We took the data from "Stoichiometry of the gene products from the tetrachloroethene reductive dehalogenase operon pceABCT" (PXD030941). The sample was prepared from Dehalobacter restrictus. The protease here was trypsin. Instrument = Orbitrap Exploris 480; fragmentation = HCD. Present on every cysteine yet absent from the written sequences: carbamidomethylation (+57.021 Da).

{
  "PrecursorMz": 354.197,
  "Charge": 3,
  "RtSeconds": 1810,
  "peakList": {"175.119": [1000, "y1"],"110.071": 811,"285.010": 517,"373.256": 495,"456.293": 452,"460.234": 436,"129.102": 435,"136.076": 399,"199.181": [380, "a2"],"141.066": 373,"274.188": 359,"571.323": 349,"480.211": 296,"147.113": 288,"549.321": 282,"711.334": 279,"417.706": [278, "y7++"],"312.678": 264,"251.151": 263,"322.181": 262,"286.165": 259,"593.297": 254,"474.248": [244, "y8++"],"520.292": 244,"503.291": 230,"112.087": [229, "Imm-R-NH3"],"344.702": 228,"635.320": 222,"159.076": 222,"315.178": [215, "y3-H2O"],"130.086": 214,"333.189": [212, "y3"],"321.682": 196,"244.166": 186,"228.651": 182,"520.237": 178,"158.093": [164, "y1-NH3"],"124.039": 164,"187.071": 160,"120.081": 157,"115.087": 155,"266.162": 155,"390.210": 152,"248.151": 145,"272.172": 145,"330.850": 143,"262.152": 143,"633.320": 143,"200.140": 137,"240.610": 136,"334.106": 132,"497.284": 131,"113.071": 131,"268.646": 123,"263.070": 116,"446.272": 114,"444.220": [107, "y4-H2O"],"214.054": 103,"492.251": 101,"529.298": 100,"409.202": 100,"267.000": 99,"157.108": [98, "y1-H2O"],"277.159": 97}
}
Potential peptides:
1. IITDRETGR	fairly confident
Modifications: none; Share of listed intensity explained: 19%; Cleavages seen: 4 of 8; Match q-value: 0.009; Protein match: RNA-binding protein (GQ588_03120, A0A857DFX5); Stretches of unproven order: T3-E6, T7-G8